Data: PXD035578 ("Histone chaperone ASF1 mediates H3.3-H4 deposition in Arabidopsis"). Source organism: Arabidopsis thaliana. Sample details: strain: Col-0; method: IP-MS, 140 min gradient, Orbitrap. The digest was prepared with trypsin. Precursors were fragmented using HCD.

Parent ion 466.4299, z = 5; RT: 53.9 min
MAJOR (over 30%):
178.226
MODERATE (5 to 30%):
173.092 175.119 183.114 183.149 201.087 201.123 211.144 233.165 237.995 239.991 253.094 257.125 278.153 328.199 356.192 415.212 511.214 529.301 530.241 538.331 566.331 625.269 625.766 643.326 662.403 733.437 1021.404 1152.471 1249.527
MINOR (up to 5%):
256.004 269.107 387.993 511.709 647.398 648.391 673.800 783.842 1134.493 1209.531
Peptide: GAAGVPLVPGYHGHEQDIDHMK, 90%
Elemental formula: C102H154N30O31S | Matched intensity: 21% | Observed mass: 2327.113 Da | Residues whose order the peaks leave open: G1-G4, P6-L7, V8-P9, G10-Y11, G13-D17, M21-K22
Ion assignments:
b4+	257.13
y2+	278.15
a5+	328.20
b5+	356.19
y3+	415.21
y4+	530.24
a7+	538.33
b7+	566.33
y5+	643.33
y11++	673.80
y13++	783.84
y9-H2O+	1134.49
y10+	1209.53